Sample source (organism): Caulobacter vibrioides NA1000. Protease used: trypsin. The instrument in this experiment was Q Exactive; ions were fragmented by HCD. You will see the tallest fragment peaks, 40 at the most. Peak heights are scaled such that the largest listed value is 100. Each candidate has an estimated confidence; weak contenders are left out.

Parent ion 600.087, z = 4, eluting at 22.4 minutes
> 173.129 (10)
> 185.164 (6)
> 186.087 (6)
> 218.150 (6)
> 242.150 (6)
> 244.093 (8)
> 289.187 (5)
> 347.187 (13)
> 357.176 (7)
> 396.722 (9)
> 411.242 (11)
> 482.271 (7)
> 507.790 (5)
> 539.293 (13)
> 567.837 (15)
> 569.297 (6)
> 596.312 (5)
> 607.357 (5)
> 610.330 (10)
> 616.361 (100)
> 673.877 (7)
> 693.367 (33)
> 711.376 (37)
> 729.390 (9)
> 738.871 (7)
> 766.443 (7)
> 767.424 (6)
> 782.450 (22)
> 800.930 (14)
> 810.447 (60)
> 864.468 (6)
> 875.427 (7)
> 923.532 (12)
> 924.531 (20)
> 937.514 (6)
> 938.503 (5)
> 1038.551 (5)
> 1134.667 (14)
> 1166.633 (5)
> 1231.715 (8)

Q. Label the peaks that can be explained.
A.
  218.150 y2 +AK
  289.187 y3 +A
  924.531 y10
  1134.667 y12 +PL
  567.837 y12^2
  1231.715 y13 +P
  616.361 y13^2
  411.242 y13^3
  673.877 y14^2 +D
  539.293 b5
  610.330 b6 +A
  711.376 b7 +T
  810.447 b8 +V
  923.532 b9 +I
  607.357 y13-H2O^2
  729.390 y15-NH3^2
  693.367 b7-H2O
  347.187 b7-H2O^2
  396.722 b8-H2O^2
  782.450 a8
  242.150 internal IQ
  244.093 internal QD
  357.176 internal IQD

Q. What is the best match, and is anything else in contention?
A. RLGPDATVIQDPPLGTGHAVLAAK, high, 99%

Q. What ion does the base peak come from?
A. m/z 616.361, ion y13^2, the last 13 residues (PPLGTGHAVLAAK), charge 2+.

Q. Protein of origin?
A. Bifunctional protein GlmU (glmU, B8GYT1), residues 75 to 98.

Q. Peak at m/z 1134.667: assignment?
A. The ion at m/z 1134.667 is y12, corresponding to the last 12 residues (PLGTGHAVLAAK), charge 1+.

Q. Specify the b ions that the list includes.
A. b5, b6, b7, b8 and b9.